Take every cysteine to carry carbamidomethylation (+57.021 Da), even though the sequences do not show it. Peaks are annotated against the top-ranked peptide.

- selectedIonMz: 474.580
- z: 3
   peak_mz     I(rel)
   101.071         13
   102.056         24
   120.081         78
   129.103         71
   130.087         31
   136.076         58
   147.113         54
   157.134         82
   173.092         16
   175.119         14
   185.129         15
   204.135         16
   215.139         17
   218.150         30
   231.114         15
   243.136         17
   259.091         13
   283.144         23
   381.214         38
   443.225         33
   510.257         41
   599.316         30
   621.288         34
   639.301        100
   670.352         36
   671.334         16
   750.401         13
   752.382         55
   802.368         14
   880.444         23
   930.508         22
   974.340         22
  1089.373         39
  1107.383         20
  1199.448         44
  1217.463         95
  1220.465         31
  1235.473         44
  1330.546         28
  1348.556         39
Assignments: 147.113 (y1), 218.150 (y2), 381.214 (y3), 510.257 (y4), 639.301 (y5), 752.382 (y6), 880.444 (y8), 443.225 (b4), 599.316 (b6), 670.352 (b7), 129.103 (y1-H2O), 130.087 (y1-NH3), 621.288 (y5-H2O), 157.134 (int(AL-CO)), 185.129 (int(AL)), 215.139 (int(LQ[Deamidated]-CO)), 243.136 (int(LQ[Deamidated])), 259.091 (int(Q[Deamidated]E)), 102.056 (E immonium), 136.076 (Y immonium)
Leading candidate: NKEAVGALQ[Deamidated]EYAK
Reliability: 0.99
Alternatives: none found
Monoisotopic mass: 1420.7198 Da | Share of listed intensity explained: 57% | Bond coverage: 9 of 12 | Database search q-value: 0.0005 | Protein: Kinesin-like protein (Tb10.61.1750, Q388B7) | Residues: 346-358 | Species: Trypanosoma brucei | Measured neutral mass: 1420.718 Da | Residues the ladder does not order: N1-A4

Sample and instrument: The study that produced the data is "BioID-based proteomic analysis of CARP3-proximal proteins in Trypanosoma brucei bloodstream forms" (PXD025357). The sample comes from Trypanosoma brucei. Proteolytic enzyme: trypsin. Data acquired on Q Exactive. Fragment m/z values are singly charged equivalents where a charge could be assigned, and as recorded otherwise.